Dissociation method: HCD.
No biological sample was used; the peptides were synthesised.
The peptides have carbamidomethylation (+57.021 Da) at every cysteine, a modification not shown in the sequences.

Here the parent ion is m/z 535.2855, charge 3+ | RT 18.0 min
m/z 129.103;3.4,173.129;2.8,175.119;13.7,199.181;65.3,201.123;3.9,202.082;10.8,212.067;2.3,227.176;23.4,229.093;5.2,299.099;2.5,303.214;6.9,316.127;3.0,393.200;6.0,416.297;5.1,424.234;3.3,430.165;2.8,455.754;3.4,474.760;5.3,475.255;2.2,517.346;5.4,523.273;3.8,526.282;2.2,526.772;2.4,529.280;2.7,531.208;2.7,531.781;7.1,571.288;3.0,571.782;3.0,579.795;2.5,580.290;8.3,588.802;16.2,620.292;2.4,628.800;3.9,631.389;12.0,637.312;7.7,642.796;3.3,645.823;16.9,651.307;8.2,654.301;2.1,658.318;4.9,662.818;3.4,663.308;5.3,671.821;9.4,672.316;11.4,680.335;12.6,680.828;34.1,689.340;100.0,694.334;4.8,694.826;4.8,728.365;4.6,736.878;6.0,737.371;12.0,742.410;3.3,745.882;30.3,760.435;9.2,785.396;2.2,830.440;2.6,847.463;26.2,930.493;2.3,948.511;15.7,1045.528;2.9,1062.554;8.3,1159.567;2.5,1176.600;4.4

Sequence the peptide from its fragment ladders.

Precursor record: m/z 535.2855 | charge 3+ | neutral mass 1602.835 Da.

Reading the y ions from the C-terminus, with water plus a proton (19.018) as the start:
y1 175.119: +156.101 = R
y2 303.214: +128.095 = K
y3 416.297: +113.083 = L/I
y4 517.346: +101.049 = T
y5 631.389: +114.043 = N
y6 760.435: +129.046 = E
y7 847.463: +87.028 = S
y8 948.511: +101.048 = T
y9 1062.554: +114.043 = N
y10 1176.600: +114.046 = N
From the final y ion to the full peptide (MH+): 427.24 = residues not identified by this step

These singly charged ions give only part of the sequence: <427.24>NNTSENTLKR. Any L could be I.

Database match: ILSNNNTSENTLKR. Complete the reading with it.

ILSN accounts for the 427.24 gap (calc. 427.243).
Calculated mass 1602.833 Da; observed 1602.835 Da.

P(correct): 0.99
Annotation: y1 = 175.119, y2 = 303.214, y3 = 416.297, y4 = 517.346, y5 = 631.389, y6 = 760.435, y7 = 847.463, y7(2+) = 424.234, y8 = 948.511, y8(2+) = 474.760, y9 = 1062.554, y9(2+) = 531.781, y10 = 1176.600, y10(2+) = 588.802, y11(2+) = 645.823, y12(2+) = 689.340, y13(2+) = 745.882, b2 = 227.176, y7-17 = 830.440, y8-18 = 930.493, y9-17 = 1045.528, y9-17(2+) = 523.273, y10-17 = 1159.567, y10-18(2+) = 579.795, y10-17(2+) = 580.290, y11-17(2+) = 637.312, y12-18(2+) = 680.335, y12-17(2+) = 680.828, y13-18(2+) = 736.878, y13-17(2+) = 737.371, a2 = 199.181, parent-18(3+) = 529.280, LS-28 internal = 173.129, LS internal = 201.123, SN internal = 202.082, NN internal = 229.093, SNN internal = 316.127, SNNN internal = 430.165